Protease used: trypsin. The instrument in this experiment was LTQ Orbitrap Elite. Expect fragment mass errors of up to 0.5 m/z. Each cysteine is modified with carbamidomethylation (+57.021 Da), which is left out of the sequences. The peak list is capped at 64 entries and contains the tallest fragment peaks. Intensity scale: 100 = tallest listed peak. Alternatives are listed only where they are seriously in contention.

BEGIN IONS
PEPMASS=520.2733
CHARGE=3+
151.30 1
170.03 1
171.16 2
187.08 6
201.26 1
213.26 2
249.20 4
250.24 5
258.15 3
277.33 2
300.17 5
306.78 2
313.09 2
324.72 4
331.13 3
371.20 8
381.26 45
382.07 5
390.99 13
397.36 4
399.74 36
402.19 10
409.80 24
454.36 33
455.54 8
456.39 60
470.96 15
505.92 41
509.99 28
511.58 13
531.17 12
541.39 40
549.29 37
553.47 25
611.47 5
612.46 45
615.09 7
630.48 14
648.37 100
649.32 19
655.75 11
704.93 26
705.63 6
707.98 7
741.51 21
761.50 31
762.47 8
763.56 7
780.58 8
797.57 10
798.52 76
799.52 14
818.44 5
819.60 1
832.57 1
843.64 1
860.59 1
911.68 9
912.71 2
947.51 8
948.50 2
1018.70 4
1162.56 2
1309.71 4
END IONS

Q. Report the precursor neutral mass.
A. Mass (neutral) 1557.798 Da, computed as (m/z − 1.00728) × 3.

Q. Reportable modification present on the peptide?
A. Yes (a SILAC label on K16).

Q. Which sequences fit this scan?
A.
* SGGEAFVLGEASGFVK[+4.0251] (confidence 0.99)

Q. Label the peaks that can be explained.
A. 250.24 = y2 | 324.72 = b7++ | 331.13 = b4 | 371.20 = y7++ | 381.26 = b8++ | 390.99 = y8-H2O++ | 397.36 = y3 | 399.74 = y8++ | 402.19 = b5 | 409.80 = b9++ | 454.36 = y4 | 455.54 = y4 13C | 456.39 = y9++ | 505.92 = y10++ | 509.99 = b11++ | 541.39 = y5 | 549.29 = b6 | 553.47 = b12++ | 612.46 = y6 | 615.09 = y12++ | 630.48 = b7-H2O | 648.37 = b7 | 649.32 = b7 13C | 655.75 = b14++ | 704.93 = b15++ | 707.98 = y14++ | 741.51 = y7 | 761.50 = b8 | 762.47 = b8 13C | 780.58 = y8-H2O | 798.52 = y8 | 799.52 = y8 13C | 818.44 = b9 | 819.60 = b9 13C | 911.68 = y9 | 912.71 = y9 13C | 947.51 = b10 | 948.50 = b10 13C | 1018.70 = b11 | 1162.56 = b13 | 1309.71 = b14

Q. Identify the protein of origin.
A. Sorting nexin-18 (SNX18, Q96RF0), residues 238 to 253.

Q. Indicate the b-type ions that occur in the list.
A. b4, b5, b6, b7, b8, b9, b10, b11, b12, b13, b14 and b15.